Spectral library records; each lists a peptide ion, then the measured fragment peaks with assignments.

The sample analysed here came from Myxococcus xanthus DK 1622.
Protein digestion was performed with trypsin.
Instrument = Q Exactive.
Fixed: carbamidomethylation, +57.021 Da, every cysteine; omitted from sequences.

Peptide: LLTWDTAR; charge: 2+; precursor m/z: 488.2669
69.071	2	?
70.066	31	?
72.082	35	?
74.061	7	immonium T
84.045	7	?
84.081	13	?
86.097	100	immonium L/I
88.040	2	immonium D
98.061	2	?
101.071	3	?
102.055	7	?
104.053	10	?
110.072	13	?
112.087	2	immonium R-NH3
115.087	4	?
116.071	6	?
120.081	15	?
129.102	20	?
130.086	5	?
136.076	10	?
143.081	7	?
143.118	4	?
147.113	10	?
157.134	3	?
158.092	3	y(1)-NH3+
159.076	2	?
159.092	2	immonium W
161.092	5	?
169.097	2	?
171.113	2	?
171.150	2	?
173.128	3	?
175.119	11	y(1)+
183.113	2	?
183.149	5	?
185.129	2	?
186.124	2	?
187.144	3	?
189.087	3	?
197.128	2	?
199.180	10	a(2)+
201.123	3	?
204.134	3	?
211.145	2	?
214.119	2	?
215.138	3	?
227.175	4	b(2)+
260.197	2	?
276.168	3	?
278.677	2	?
332.193	3	?
347.204	3	y(3)+
393.743	6	?
427.230	3	?
462.231	4	y(4)+
502.298	3	?
575.342	2	?
576.326	4	?
648.306	4	y(5)+
664.342	2	?
689.426	2	?
749.358	9	y(6)+
786.484	3	?
861.448	5	?
Probability: 0.98

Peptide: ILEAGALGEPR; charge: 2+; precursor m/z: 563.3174
84.045	6	immonium E-H2O
84.082	14	?
86.097	100	immonium L/I
88.040	3	?
101.071	7	?
102.056	5	immonium E
104.054	4	?
110.072	11	?
115.087	3	?
120.081	23	?
129.102	18	?
130.087	4	?
136.076	21	?
143.118	7	internal LG-CO
147.113	12	?
155.082	3	?
158.093	3	y(1)-NH3+
159.077	3	?
169.134	3	?
171.113	4	internal LG
173.093	3	internal EA-CO
173.129	3	?
175.119	11	y(1)+
183.114	3	?
198.088	3	?
199.181	42	a(2)+
201.087	3	internal EA
201.123	29	?
215.139	6	internal LE-CO
227.175	23	b(2)+
229.119	4	?
232.141	3	?
235.107	6	?
243.133	6	internal LE
246.157	5	?
246.183	4	?
251.104	4	?
255.145	5	y(2)-NH3+
272.172	19	y(2)+
283.142	3	?
300.120	6	?
311.137	3	?
314.172	3	internal LEA
318.129	7	?
347.230	6	?
356.218	5	b(3)+
371.194	3	internal LEAG
399.190	4	?
458.235	12	y(4)+
462.237	3	?
472.289	4	?
545.290	4	?
571.319	7	y(5)+
620.309	3	?
642.358	4	y(6)+
699.379	18	y(7)+
729.368	4	?
734.354	3	?
770.415	20	y(8)+
810.407	5	?
881.454	3	y(9)-H2O+
897.407	5	?
899.458	30	y(9)+
1012.552	4	?
Probability: 0.99

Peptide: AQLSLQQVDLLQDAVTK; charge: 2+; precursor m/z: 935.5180
129.102	7	y(1)-H2O+
147.113	8	y(1)+
159.113	13	?
173.129	6	internal LS-CO
175.119	10	?
183.077	21	b(2)-NH3+
187.108	12	?
200.103	100	b(2)+
201.123	27	internal LS
229.118	5	internal DL
242.150	12	internal QL
246.156	7	?
248.160	20	y(2)+
257.124	7	internal QQ
268.166	5	?
296.197	8	?
302.135	31	?
311.171	5	internal QLS-H2O
313.187	31	b(3)+
329.182	7	internal QLS
339.166	6	?
345.225	6	?
347.228	10	y(3)+
365.180	8	?
382.209	28	b(4)-H2O+
400.219	17	b(4)+
418.266	15	y(4)+
442.267	6	internal QLSL
444.293	7	?
485.308	5	a(5)+
495.293	10	b(5)-H2O+
497.285	7	?
513.305	8	b(5)+
533.294	17	y(5)+
567.280	5	?
641.366	7	b(6)+
644.323	5	y(6)-NH3+
661.352	22	y(6)+
670.365	6	y(12)-H2O++
769.423	6	b(7)+
774.437	21	y(7)+
887.522	16	y(8)+
1002.546	44	y(9)+
1064.559	5	?
1101.613	36	y(10)+
1150.588	7	?
1151.594	8	?
1211.657	5	y(11)-H2O+
1212.646	15	y(11)-NH3+
1229.675	31	y(11)+
1237.627	11	?
1238.628	15	?
1339.717	7	y(12)-H2O+
1340.706	22	y(12)-NH3+
1357.729	29	y(12)+
1366.677	5	?
1367.664	10	?
1453.703	13	?
1454.701	27	?
1470.815	16	y(13)+
1540.837	5	?
1557.850	27	y(14)+
1670.937	10	y(15)+
1671.918	5	?
Probability: 0.99

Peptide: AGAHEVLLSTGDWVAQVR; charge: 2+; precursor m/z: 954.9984
136.076	10	?
159.092	4	immonium W
175.119	27	y(1)+
187.071	5	?
187.144	50	?
197.128	4	?
215.139	25	?
226.119	5	?
227.539	4	?
229.119	4	internal EV
230.113	5	?
257.160	10	y(2)-NH3+
267.109	13	internal HE
274.187	5	y(2)+
300.155	9	?
309.167	30	a(4)+
330.166	29	?
335.150	9	?
337.161	40	b(4)+
338.148	5	internal AHE
346.125	4	?
348.166	5	?
376.218	9	?
383.193	5	?
401.205	19	?
402.248	5	y(3)+
438.211	26	a(5)+
466.204	100	b(5)+
473.283	11	y(4)+
479.259	4	internal HEVL
496.275	5	?
537.278	24	a(6)+
547.265	9	b(6)-H2O+
565.273	87	b(6)+
633.335	5	?
650.363	11	a(7)+
678.357	69	b(7)+
684.406	13	?
758.433	43	y(6)+
759.427	11	?
763.445	4	a(8)+
791.441	38	b(8)+
801.395	4	?
855.452	16	y(15)++
878.470	9	b(9)+
905.456	5	?
930.483	26	y(8)+
945.984	4	?
946.491	11	precursor-NH3++
1002.963	4	?
1031.530	29	y(9)+
1060.483	5	?
1076.557	4	?
1118.557	89	y(10)+
1120.555	4	?
1151.566	4	b(12)+
1166.536	9	?
1231.643	75	y(11)+
1302.710	4	?
1344.721	78	y(12)+
1443.797	47	y(13)+
1543.755	6	?
1572.840	32	y(14)+
1601.790	12	?
Probability: 0.99

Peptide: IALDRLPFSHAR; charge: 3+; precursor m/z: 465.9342
102.056	4	?
104.053	3	?
110.072	28	immonium H
112.087	4	immonium R-NH3
115.087	6	?
120.081	29	immonium F
127.087	3	?
129.102	33	?
130.087	7	?
131.081	7	?
136.076	9	?
143.118	5	?
147.113	11	?
155.082	7	?
157.097	3	?
157.134	38	a(2)+
159.077	3	?
171.113	4	?
171.149	4	?
173.093	5	?
175.119	28	y(1)+
185.092	9	?
185.129	20	b(2)+
185.165	5	?
187.144	5	?
197.129	5	?
199.108	4	?
199.181	4	?
201.123	5	?
213.087	4	?
214.156	3	?
217.134	3	?
243.098	5	?
246.157	5	y(2)+
284.141	3	?
334.194	3	?
385.219	4	internal LDR
407.743	4	?
411.713	4	?
414.275	7	?
430.245	10	?
431.249	11	?
456.255	4	internal ALDR
470.247	9	y(4)+
487.299	3	?
492.281	21	y(8)++
519.281	3	?
549.794	10	y(9)++
558.336	7	?
569.337	4	b(5)+
597.331	4	y(10)-H2O++
597.829	5	?
606.336	60	y(10)++
616.371	3	?
617.310	4	y(5)+
630.338	3	?
632.846	4	y(11)-H2O++
633.344	9	y(11)-NH3++
641.854	100	y(11)++
690.360	4	?
714.365	15	y(6)+
717.419	5	?
774.448	3	?
827.452	6	y(7)+
Probability: 0.99

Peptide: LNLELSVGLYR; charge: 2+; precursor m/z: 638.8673
101.072	19	?
104.053	45	?
110.072	41	?
120.081	57	?
129.103	35	?
136.076	47	immonium Y
141.102	12	?
143.118	10	?
147.113	13	?
153.102	19	?
155.082	12	?
157.133	19	?
171.113	11	?
173.129	10	?
175.119	48	y(1)+
177.102	22	?
183.113	29	?
183.149	10	?
185.128	23	?
188.074	17	?
200.139	33	a(2)+
201.106	32	?
201.124	13	?
204.135	9	?
205.098	10	?
211.108	19	b(2)-NH3+
215.139	16	?
228.134	100	b(2)+
229.100	9	?
233.096	30	?
243.132	15	?
261.090	14	?
296.197	13	?
300.156	11	?
306.157	26	?
322.188	15	?
341.218	17	b(3)+
344.128	10	?
413.241	11	?
416.215	9	?
425.239	10	?
430.240	10	?
498.255	11	?
502.334	9	?
508.286	48	y(4)+
527.293	11	?
607.360	15	y(5)+
611.309	55	?
624.367	10	?
672.442	22	?
694.388	53	y(6)+
725.379	10	?
752.394	12	?
787.468	37	?
807.471	57	y(7)+
808.484	16	?
865.471	10	?
896.443	15	?
918.510	29	y(8)-H2O+
932.489	10	?
936.513	41	y(8)+
980.507	17	?
1015.551	28	?
1049.600	32	y(9)+
Probability: 0.99